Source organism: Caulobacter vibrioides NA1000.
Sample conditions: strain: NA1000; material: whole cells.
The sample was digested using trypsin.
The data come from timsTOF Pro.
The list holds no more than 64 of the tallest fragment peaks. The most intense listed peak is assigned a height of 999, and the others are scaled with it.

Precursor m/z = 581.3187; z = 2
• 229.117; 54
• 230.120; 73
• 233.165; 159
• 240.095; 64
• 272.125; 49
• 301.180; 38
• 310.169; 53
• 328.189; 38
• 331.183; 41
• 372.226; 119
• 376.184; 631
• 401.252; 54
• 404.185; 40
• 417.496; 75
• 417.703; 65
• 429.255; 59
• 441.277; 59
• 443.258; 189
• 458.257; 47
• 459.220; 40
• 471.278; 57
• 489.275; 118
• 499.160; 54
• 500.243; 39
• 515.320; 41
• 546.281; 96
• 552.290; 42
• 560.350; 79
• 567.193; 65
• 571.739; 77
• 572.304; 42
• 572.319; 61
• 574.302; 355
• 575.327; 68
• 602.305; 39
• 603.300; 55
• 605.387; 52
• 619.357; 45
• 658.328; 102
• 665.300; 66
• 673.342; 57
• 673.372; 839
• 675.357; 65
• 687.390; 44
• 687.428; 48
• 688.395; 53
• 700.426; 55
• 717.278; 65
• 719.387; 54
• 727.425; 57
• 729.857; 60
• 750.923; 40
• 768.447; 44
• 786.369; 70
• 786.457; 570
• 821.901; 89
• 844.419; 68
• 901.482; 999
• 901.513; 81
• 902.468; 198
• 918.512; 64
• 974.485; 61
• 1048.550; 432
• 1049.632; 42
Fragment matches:
- 372.226: y4
- 443.258: y5 +A
- 574.302: y6 +M
- 673.372: y7 +V
- 786.457: y8 +L
- 901.482: y9 +D
- 1048.550: y10 +F
- 376.184: b3 +LFD
- 489.275: b4 +L
- 719.387: b6 +VM
- 233.165: a2
- 572.319: parent-H2O++
- 229.117: internal DL
- 328.189: internal DLV
Peptide call: LFDLVMAAGPK
Conf.: high, 99%
Next best: none
Monoisotopic mass: 1160.6264 Da; Intensity explained: 60%; Protein's organism: Caulobacter vibrioides; Observed mass: 1160.623 Da